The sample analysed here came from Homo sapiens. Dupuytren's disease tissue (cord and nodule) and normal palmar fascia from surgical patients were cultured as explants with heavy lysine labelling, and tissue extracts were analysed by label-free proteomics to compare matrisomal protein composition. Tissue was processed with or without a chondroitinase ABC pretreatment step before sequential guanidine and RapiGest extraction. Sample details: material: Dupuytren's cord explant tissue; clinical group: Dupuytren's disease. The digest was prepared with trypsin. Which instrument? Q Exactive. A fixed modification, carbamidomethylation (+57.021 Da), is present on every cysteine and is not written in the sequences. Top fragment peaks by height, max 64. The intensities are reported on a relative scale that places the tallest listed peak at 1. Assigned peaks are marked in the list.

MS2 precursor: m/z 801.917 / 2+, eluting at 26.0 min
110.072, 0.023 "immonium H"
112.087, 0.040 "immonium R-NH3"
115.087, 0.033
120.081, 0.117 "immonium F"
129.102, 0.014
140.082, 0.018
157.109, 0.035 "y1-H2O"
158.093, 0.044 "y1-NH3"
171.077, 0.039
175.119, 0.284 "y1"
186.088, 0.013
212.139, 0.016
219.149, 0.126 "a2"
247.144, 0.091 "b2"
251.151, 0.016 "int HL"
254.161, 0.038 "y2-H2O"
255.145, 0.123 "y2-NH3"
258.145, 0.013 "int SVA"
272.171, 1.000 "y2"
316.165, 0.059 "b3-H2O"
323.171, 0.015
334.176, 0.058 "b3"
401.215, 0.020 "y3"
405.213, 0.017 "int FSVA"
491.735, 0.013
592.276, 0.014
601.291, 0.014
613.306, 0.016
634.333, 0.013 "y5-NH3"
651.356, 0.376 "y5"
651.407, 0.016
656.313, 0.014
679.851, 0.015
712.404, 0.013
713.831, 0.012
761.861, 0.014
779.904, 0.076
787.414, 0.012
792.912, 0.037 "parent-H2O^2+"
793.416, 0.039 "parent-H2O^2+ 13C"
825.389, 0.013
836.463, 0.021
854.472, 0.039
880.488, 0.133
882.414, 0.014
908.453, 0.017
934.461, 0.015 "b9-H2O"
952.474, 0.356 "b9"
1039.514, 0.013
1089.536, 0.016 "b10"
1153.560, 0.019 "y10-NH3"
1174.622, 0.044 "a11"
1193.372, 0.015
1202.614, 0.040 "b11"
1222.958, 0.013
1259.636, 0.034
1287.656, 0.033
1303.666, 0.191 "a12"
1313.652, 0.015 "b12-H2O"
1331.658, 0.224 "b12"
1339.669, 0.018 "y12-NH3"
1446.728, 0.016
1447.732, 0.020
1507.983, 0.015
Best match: VFSVAITPDHLEPR with a sodium ion in place of a proton (+21.982 Da); the site is not settled, 0.90
Species: Homo sapiens | Observed mass: 1601.819 Da